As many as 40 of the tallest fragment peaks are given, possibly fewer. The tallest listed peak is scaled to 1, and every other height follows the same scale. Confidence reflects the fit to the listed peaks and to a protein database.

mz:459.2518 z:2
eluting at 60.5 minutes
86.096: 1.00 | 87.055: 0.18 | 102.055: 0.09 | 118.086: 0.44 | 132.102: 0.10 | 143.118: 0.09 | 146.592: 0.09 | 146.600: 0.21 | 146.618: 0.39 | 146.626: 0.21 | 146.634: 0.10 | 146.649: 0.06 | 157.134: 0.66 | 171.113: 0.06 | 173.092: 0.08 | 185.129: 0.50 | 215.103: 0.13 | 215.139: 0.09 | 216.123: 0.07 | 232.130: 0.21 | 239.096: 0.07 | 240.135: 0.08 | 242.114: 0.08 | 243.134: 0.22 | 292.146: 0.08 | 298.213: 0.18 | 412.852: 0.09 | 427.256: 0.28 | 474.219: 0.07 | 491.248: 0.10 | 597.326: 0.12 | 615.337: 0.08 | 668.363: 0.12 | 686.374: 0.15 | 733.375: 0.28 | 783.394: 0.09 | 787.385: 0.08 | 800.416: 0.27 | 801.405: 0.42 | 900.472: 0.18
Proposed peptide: ALLESTANV
P(correct): 99%
PTMs: none | Formula: C39H68N10O15 | Calculated monoisotopic mass: 916.4866 Da | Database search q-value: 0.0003 | From protein: Homer protein homolog 1 (HOMER1, Q86YM7) | Residues: 200-208 | Organism: Homo sapiens | Measured neutral mass: 916.489 Da
Peak labels:
mz,ion
118.09,y1
232.13,y2
491.25,y5
733.38,y7
185.13,b2
298.21,b3
427.26,b4
615.34,b6
686.37,b7
800.42,b8
215.10,y2-NH3
474.22,y5-NH3
597.33,b6-H2O
668.36,b7-H2O
783.39,b8-NH3
157.13,a2
173.09,int(TA)
215.14,int(LE-CO)
243.13,int(LE)
86.10,immonium L/I
87.06,immonium N
102.06,immonium E

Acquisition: The origin of the sample is Homo sapiens. Experimental condition: run type: fraction series; strain: SK-N-MC expressing HLA-A*02:01; material: cells; health: Ewing sarcoma; treatment: untreated; extract: HLA class I peptides (bb7.2 immunoprecipitation); fraction: 6. Undigested sample; no protease applied. What were the spectra measured on? Orbitrap Fusion.